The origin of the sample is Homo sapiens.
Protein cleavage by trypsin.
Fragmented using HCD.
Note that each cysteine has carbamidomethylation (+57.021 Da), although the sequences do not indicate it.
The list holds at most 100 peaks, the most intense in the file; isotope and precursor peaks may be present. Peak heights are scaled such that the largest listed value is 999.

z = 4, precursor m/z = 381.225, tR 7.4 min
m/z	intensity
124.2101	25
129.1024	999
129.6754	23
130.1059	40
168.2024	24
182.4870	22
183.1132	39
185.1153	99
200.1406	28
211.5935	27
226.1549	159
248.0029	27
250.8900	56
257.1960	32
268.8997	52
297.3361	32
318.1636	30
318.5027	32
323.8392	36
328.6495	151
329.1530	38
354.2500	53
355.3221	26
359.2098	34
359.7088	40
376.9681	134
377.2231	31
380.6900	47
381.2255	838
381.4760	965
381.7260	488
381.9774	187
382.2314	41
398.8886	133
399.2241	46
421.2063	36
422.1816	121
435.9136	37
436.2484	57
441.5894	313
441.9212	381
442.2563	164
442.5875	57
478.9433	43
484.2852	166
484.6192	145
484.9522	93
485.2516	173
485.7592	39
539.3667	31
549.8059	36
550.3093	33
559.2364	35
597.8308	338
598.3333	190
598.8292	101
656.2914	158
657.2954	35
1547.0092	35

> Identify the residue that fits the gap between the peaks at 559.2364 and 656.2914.
That is a gap of 97.0550, so it matches proline (P) (residue mass 97.0528).

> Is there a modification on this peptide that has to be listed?
No.

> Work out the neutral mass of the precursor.
The m/z less the proton mass (1.00728), all multiplied by 4, is 1520.871 Da.

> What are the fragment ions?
{"422.1816": "y3 +CSR", "211.5935": "y3++", "559.2364": "y4 +H", "656.2914": "y5 +P", "328.6495": "y5++", "421.2063": "y7++ +GK", "485.2516": "y8++ +K", "323.8392": "y8+++", "597.8308": "y10++ +PK", "398.8886": "y10+++", "441.5894": "y11+++ +K", "484.2852": "y12+++ +K", "200.1406": "b2 +AK", "183.1132": "b2-NH3", "376.9681": "precursor-NH3++++", "381.2255": "precursor++++", "226.1549": "internal KP", "257.1960": "internal KK", "354.2500": "internal KKP", "539.3667": "internal PKKGK", "329.1530": "y5++ iso1", "381.4760": "precursor++++ iso1", "381.7260": "precursor++++ iso2", "381.9774": "precursor++++ iso3", "399.2241": "y10+++ iso1", "441.9212": "y11+++ iso1", "442.2563": "y11+++ iso2", "442.5875": "y11+++ iso3", "484.6192": "y12+++ iso1", "484.9522": "y12+++ iso2", "598.3333": "y10++ iso1", "598.8292": "y10++ iso2", "657.2954": "y5 iso1"}

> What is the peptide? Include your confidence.
AKKPKKGKPHCSR (99%)

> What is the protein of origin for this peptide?
Large ribosomal subunit protein eL6 (RPL6, Q02878), residues 34 to 46.

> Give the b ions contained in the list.
b2.

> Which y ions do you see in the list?
y3, y4, y5, y7, y8, y10, y11 and y12.